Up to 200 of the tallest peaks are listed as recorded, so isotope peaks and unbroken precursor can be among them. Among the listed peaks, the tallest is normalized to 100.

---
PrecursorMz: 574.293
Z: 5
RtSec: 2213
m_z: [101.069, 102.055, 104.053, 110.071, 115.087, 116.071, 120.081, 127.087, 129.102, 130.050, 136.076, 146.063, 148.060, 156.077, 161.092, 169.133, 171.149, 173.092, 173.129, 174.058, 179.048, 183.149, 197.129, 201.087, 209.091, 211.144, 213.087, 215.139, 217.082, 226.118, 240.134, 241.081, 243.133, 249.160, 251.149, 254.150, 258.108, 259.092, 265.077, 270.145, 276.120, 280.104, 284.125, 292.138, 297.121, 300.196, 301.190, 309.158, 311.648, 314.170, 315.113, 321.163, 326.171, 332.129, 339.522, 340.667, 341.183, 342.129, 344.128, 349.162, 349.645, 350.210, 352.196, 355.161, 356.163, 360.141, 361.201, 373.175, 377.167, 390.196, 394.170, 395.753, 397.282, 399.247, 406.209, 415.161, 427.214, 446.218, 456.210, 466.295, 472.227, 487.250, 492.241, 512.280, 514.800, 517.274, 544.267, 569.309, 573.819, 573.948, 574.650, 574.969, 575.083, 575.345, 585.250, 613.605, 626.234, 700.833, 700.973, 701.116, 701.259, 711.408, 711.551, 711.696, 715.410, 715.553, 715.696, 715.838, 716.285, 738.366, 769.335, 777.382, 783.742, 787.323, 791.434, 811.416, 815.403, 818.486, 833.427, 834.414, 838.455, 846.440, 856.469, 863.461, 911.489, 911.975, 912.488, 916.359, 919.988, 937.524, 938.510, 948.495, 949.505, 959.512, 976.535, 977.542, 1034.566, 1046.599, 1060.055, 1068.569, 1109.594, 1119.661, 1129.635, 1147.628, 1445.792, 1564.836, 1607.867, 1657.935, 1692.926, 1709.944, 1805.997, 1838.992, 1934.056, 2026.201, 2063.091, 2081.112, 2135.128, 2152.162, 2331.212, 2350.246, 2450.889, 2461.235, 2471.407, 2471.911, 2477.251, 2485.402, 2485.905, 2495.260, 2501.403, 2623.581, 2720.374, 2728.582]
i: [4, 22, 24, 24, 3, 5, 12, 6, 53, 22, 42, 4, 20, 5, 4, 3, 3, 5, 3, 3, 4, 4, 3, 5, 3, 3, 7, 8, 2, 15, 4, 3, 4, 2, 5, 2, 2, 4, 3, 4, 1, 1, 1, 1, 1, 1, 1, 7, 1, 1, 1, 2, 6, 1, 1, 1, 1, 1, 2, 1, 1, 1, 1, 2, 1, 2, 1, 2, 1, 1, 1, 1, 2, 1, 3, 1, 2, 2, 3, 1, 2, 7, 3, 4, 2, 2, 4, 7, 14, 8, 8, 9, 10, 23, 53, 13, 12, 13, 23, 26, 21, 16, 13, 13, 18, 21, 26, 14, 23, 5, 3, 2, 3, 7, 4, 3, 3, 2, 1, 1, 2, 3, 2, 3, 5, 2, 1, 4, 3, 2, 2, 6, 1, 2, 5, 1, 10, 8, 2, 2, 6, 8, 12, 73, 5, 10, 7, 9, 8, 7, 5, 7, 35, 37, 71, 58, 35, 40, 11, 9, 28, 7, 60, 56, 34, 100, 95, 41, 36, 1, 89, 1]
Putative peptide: [Acetyl]-SDKPDMAEIEKFDKSKLKKTETQE
Probability correct: 99%
Modified residues: acetylation on the N-terminus
Formula: C123H203N31O45S
Backbone bonds with an ion: 15 of 23
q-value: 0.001
Neutral mass: 2866.429 Da
Residues whose order the peaks leave open: D2-K3, P4-D5, F12-K16, K19-E21
Interpreted peaks:
imm. Q	101.07
a(1)+	102.06
imm. M	104.05
imm. F	120.08
b(1)+	130.05
y(1)+	148.06
int. AE-CO	173.09
int. AE	201.09
int. PD	213.09
int. EI-CO	215.14
a(2)+	217.08
int. EI	243.13
y(2)-H2O+	258.11
y(2)-NH3+	259.09
y(2)+	276.12
b(5)-H2O++	284.13
int. AEI	314.17
int. MAE	332.13
int. DKP	341.18
int. PDM	344.13
b(6)-H2O++	349.65
b(3)-H2O+	355.16
b(3)-H2O+ 13C	356.16
y(3)-NH3+	360.14
b(3)+	373.18
y(3)+	377.17
b(7)++	394.17
int. PDMA	415.16
int. DKPD	456.21
b(5)+	585.25
b(18)+++	711.70
b(6)+	716.29
b(7)+	787.32
y(13)++	791.43
y(7)+	863.46
y(15)-NH3++	911.49
b(8)+	916.36
y(15)++	919.99
y(8)-NH3+	959.51
y(8)+	976.54
y(8)+ 13C	977.54
y(13)-NH3+	1564.84
y(14)-NH3+	1692.93
y(14)+	1709.94
y(15)+	1838.99
y(16)-H2O+	1934.06
y(17)-H2O+	2063.09
y(17)+	2081.11
y(18)-NH3+	2135.13
y(18)+	2152.16
y(21)-H2O+	2477.25
y(21)+	2495.26
b(23)+	2720.37

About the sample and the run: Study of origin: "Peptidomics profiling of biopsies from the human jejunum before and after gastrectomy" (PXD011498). The analysed material came from Homo sapiens. Sample details: material: jejunum biopsy tissue; extract: peptides, guanidine HCl homogenate, acetonitrile precipitation, HLB solid phase extraction, reduced and alkylated. Was there a digestion step? No, the peptides were measured without protease treatment. MS used: Q Exactive.